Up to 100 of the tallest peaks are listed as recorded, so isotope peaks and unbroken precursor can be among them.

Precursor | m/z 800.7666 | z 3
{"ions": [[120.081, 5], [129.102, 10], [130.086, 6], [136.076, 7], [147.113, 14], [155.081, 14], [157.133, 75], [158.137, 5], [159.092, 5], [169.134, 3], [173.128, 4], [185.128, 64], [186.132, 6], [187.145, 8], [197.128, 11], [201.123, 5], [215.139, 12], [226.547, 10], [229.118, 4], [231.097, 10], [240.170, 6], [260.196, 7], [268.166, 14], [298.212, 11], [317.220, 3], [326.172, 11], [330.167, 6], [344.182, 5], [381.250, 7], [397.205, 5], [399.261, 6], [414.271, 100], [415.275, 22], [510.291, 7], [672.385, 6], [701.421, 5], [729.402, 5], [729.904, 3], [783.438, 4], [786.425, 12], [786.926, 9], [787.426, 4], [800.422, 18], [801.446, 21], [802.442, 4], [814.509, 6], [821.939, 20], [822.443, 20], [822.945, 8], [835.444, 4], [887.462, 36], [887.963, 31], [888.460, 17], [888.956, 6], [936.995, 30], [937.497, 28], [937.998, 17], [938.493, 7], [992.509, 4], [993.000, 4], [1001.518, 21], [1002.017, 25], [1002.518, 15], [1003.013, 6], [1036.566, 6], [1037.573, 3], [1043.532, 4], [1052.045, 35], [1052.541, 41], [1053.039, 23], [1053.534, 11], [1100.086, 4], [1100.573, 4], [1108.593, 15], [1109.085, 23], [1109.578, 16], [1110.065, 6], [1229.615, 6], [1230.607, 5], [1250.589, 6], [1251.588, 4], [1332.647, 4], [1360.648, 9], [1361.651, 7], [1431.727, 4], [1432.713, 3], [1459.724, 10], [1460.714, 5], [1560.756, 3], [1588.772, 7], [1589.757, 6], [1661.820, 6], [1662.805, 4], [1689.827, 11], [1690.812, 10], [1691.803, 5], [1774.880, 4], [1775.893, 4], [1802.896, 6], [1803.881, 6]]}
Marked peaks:
y1: 147.113
y2: 260.196
y3: 317.220
y4: 414.271
y7: 701.421
y8: 814.509
y14(2+): 729.402
y15(2+): 786.425
y16(2+): 821.939
y17(2+): 887.462
y18(2+): 936.995
y19(2+): 1001.518
y20(2+): 1052.045
y21(2+): 1108.593
b2: 185.128
b3: 298.212
b4: 399.261
y1-18: 129.102
y1-17: 130.086
y19-18(2+): 992.509
y20-17(2+): 1043.532
b4-18: 381.250
b5-18: 510.291
a2: 157.133
int. PG: 155.081
int. LS-28: 173.128
int. LT-28: 187.145
int. LT-18: 197.128
int. LS: 201.123
int. LT: 215.139
int. EV: 229.118
int. TE: 231.097
int. IPG: 268.166
int. LTE-18: 326.172
int. TEV: 330.167
int. LTE: 344.182
a2 13C: 158.137
b2 13C: 186.132
y4 13C: 415.275
y14(2+) 13C: 729.904
y15(2+) 13C: 786.926
y15(2+) 13C2: 787.426
y16(2+) 13C: 822.443
y16(2+) 13C2: 822.945
y17(2+) 13C: 887.963
y17(2+) 13C2: 888.460
y17(2+) 13C3: 888.956
y18(2+) 13C: 937.497
y18(2+) 13C2: 937.998
y18(2+) 13C3: 938.493
y19(2+) 13C: 1002.017
y19(2+) 13C2: 1002.518
y19(2+) 13C3: 1003.013
y20(2+) 13C: 1052.541
y20(2+) 13C2: 1053.039
y20(2+) 13C3: 1053.534
Sequence: AILTEVMANSGDRIDLSSIPGIK, probability 99%
Calculated mass: 2399.2730 Da
Explained intensity: 75%
Bonds covered: 14 of 22
Protein match: Pyrimidine-nucleoside phosphorylase (Ferpe_0082, H9U9Q1)
Neutral mass: 2399.278 Da
Residues whose order the peaks leave open: A1-I2, S10-D15, S17-I19

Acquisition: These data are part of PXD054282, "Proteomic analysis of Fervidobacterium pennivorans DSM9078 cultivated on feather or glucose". Species of origin: Fervidobacterium pennivorans DSM 9078. Conditions of this sample: strain: DSM 9078; genome: CP003260. The digesting enzyme was trypsin. Instrument for these spectra: Orbitrap Exploris 480.